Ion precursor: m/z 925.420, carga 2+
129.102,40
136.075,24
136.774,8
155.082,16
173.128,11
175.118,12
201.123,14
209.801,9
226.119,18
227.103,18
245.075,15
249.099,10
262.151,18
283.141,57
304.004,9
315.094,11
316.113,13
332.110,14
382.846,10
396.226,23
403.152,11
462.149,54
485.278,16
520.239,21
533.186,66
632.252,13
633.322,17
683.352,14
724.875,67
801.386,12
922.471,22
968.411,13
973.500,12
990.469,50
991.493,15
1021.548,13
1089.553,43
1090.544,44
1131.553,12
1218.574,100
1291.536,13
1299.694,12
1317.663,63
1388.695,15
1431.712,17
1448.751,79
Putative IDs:
  [Carbamyl]-SSDEAVEVEEVIEESR [99%]
Molecular formula: C74H120N20O35
Monoisotopic mass: 1848.8225 Da
Explained intensity: 45%
Bond coverage: 9 of 15
Protein match: Caveolae-associated protein 1 (CAVIN1, Q6NZI2)
Position in protein: 202-217
Species: Homo sapiens
Neutral mass: 1848.825 Da
Order not fixed by the main ion series: S1-E4, E9-V11
Assignments:
175.118,y1
245.075,int. DE
262.151,y2
315.094,b3-H2O
316.113,int. DEA
332.110,int. SDE
462.149,b4
520.239,y4
533.186,b5
632.252,b6
633.322,y5
990.469,y8
1089.553,y9
1218.574,y10
1317.663,y11
1388.695,y12

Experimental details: Species of origin: Homo sapiens. Conditions of this sample: material: saphenous vein tissue; clinical group: varicose vein; extract: 4 M guanidine hydrochloride extract. Fragmentation by HCD.